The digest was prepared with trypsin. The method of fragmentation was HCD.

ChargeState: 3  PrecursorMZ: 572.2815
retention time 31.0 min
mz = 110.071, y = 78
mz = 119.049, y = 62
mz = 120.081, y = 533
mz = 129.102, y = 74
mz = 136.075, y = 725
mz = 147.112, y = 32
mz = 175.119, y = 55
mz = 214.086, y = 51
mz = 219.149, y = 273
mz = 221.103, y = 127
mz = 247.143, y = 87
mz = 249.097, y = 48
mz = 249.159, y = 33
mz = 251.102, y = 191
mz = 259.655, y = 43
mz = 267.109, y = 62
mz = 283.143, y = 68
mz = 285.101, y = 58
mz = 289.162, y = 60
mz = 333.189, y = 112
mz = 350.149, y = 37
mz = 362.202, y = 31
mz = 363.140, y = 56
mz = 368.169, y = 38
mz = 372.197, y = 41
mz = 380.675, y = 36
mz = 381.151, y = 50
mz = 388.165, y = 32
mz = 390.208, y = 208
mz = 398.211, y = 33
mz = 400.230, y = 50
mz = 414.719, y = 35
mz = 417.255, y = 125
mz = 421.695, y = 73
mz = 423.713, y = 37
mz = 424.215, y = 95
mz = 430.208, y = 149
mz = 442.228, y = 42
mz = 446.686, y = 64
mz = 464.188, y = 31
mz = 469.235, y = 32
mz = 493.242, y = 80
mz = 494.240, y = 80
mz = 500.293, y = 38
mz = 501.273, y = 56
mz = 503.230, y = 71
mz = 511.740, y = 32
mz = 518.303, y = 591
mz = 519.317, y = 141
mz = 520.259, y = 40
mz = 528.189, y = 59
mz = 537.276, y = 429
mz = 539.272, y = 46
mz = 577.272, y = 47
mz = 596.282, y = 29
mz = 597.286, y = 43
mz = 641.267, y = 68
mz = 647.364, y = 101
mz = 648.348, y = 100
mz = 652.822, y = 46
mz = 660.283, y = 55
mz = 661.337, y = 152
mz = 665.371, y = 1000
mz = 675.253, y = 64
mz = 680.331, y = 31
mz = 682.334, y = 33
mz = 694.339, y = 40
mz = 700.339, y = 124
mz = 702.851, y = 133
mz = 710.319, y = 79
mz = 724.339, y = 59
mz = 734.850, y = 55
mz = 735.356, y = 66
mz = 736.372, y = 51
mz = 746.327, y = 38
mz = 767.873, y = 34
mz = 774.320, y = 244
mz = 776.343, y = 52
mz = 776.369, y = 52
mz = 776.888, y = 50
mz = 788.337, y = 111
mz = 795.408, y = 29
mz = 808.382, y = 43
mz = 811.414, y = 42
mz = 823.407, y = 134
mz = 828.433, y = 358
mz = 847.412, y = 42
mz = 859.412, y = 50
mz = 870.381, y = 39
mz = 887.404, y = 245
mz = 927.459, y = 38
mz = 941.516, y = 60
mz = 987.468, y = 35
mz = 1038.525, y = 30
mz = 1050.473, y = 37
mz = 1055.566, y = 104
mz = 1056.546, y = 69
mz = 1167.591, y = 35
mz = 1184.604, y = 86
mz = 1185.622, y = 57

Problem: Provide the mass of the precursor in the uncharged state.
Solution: The value is 1713.823 Da, the product of (m/z − 1.00728) and 3.

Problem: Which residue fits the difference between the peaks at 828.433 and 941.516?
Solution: The interval measures 113.083 and matches leucine or isoleucine (L/I), residue mass 113.084.

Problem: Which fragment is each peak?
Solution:
  147.112 y1+
  417.255 y3+
  518.303 y4+
  259.655 y4++
  665.371 y5+
  333.189 y5++
  828.433 y6+
  414.719 y6++
  941.516 y7+
  1055.566 y8+
  1184.604 y9+
  661.337 y10++
  734.850 y11++
  808.382 y12++
  247.143 b2+
  660.283 b5+
  774.320 b6+
  887.404 b7+
  1050.473 b8+
  129.102 y1-H2O+
  400.230 y3-NH3+
  500.293 y4-H2O+
  501.273 y4-NH3+
  647.364 y5-H2O+
  648.348 y5-NH3+
  811.414 y6-NH3+
  1038.525 y8-NH3+
  652.822 y10-NH3++
  702.851 y11-CH4SO++
  596.282 b5-CH4SO+
  710.319 b6-CH4SO+
  823.407 b7-CH4SO+
  870.381 b7-NH3+
  219.149 a2+
  746.327 a6+
  859.412 a7+
  249.097 internal HE-H2O
  267.109 internal HE
  285.101 internal M(ox)H
  363.140 internal HEN-H2O
  372.197 internal TNR
  381.151 internal HEN
  528.189 internal M(ox)HEN
  110.071 Imm-H
  120.081 Imm-F
  136.075 Imm-Y
  735.356 y11++ iso1

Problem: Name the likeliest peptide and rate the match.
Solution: VFM(ox)HENLYFTNRK
Confidence: confident

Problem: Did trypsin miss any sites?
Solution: n = 1; after R12.

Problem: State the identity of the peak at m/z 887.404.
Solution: m/z 887.404, ion b7+, the first 7 residues (VFMHENL), charge 1+.

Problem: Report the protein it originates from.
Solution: DDB1- and CUL4-associated factor 4 (DCAF4, Q8WV16), residues 214 to 226.